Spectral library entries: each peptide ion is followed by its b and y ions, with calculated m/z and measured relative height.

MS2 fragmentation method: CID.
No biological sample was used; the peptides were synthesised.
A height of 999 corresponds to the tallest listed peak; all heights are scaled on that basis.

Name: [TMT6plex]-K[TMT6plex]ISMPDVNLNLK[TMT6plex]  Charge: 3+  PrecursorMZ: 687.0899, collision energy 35
294.218 (40) b1++
350.760 (50) b2++
358.747 (10) y4++
376.276 (260) y1+
394.276 (220) b3++
459.796 (330) b4++
489.360 (210) y2+
508.322 (20) b5++
522.816 (20) y7++
565.836 (999) b6++
571.343 (90) y8++
587.428 (50) b1+
603.403 (470) y3+
615.370 (220) b7++
636.863 (30) y9++
672.391 (649) b8++
700.512 (30) b2+
716.487 (190) y4+
728.934 (450) b9++
785.955 (380) b10++
787.544 (130) b3+
830.530 (220) y5+
842.497 (160) b11++
918.585 (150) b4+
929.598 (230) y6+
1044.625 (30) y7+
1130.664 (40) b6+
1141.678 (140) y8+
1229.733 (30) b7+
1272.718 (10) y9+
1343.776 (20) b8+
1359.750 (10) y10+

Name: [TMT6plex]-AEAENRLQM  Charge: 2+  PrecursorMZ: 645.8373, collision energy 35
301.207 (161) b1+
430.250 (419) b2+
431.216 (64) y7++
450.740 (483) b6++
501.287 (258) b3+
507.283 (193) b7++
547.302 (32) y4+
571.312 (999) b8++
630.330 (935) b4+
661.345 (774) y5+
744.373 (129) b5+
790.388 (97) y6+
861.425 (483) y7+
990.467 (258) y8+
1013.558 (32) b7+

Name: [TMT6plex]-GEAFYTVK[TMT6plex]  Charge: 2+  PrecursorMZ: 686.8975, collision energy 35
287.192 (120) b1+
376.276 (939) y1+
416.234 (819) b2+
475.344 (470) y2+
487.271 (699) b3+
576.392 (799) y3+
634.340 (999) b4+
739.455 (969) y4+
797.403 (769) b5+
886.524 (769) y5+
898.451 (679) b6+
957.561 (829) y6+
997.519 (500) b7+
1086.603 (160) y7+

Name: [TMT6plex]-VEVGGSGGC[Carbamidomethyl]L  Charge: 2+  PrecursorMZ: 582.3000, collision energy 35
292.133 (379) y2+
329.239 (138) b1+
349.154 (172) y3+
406.175 (413) y4+
458.281 (620) b2+
493.208 (344) y5+
550.229 (551) y6+
557.350 (999) b3+
607.250 (723) y7+
614.371 (344) b4+
671.393 (344) b5+
706.319 (310) y8+
758.425 (999) b6+
815.446 (448) b7+
835.361 (138) y9+
872.468 (723) b8+
1032.498 (207) b9+

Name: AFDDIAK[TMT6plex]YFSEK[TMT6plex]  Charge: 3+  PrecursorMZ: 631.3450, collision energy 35
334.140 (28) b3+
376.276 (225) y1+
449.167 (42) b4+
451.745 (127) y5++
495.777 (422) b7++
505.318 (253) y2+
562.251 (127) b5+
577.308 (999) b8++
592.350 (788) y3+
650.842 (450) b9++
665.892 (183) y7++
694.358 (253) b10++
722.434 (70) y8++
739.419 (577) y4+
758.880 (70) b11++
779.948 (42) y9++
837.461 (84) y10++
902.482 (267) y5+
990.546 (28) b7+
1153.609 (28) b8+

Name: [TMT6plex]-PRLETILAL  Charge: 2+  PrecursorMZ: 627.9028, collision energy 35
203.139 (20) y2+
363.229 (20) b4++
413.753 (50) b5++
470.295 (240) b6++
483.324 (10) b2+
526.837 (759) b7++
562.355 (999) b8++
596.408 (20) b3+
725.451 (20) b4+
826.498 (30) b5+
939.582 (150) b6+
1052.667 (110) b7+
1123.704 (20) b8+

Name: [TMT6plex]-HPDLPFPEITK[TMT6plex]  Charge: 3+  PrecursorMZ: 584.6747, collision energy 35
290.158 (20) b3++
346.700 (50) b4++
367.229 (50) b1+
376.276 (150) y1+
395.226 (240) b5++
408.755 (999) y5++
468.761 (210) b6++
477.323 (350) y2+
482.289 (10) y6++
517.287 (30) b7++
530.816 (130) y7++
590.407 (180) y3+
638.350 (180) b9++
688.874 (110) b10++
692.393 (250) b4+
693.398 (100) y10++
719.450 (80) y4+
816.503 (280) y5+
936.514 (470) b6+
963.571 (20) y6+

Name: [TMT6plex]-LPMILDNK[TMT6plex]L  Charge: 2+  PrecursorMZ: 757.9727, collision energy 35
343.254 (440) b1+
440.307 (10) b2+
472.803 (30) y6++
489.360 (50) y2+
571.348 (100) b3+
586.849 (70) y8++
603.403 (629) y3+
684.432 (100) b4+
692.425 (70) b8++
718.430 (130) y4+
797.516 (60) b5+
831.514 (200) y5+
912.543 (380) b6+
944.598 (90) y6+
1026.586 (20) b7+
1075.638 (30) y7+
1172.691 (999) y8+

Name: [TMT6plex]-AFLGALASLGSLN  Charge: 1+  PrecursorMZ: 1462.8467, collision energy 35
448.276 (127) b2+
561.360 (253) b3+
618.381 (408) b4+
661.352 (155) y7+
689.418 (676) b5+
774.436 (127) y8+
802.502 (774) b6+
845.473 (42) y9+
873.540 (999) b7+
902.494 (155) y10+
960.572 (506) b8+
1015.578 (113) y11+
1073.656 (155) b9+
1130.677 (338) b10+
1217.709 (689) b11+
1330.793 (464) b12+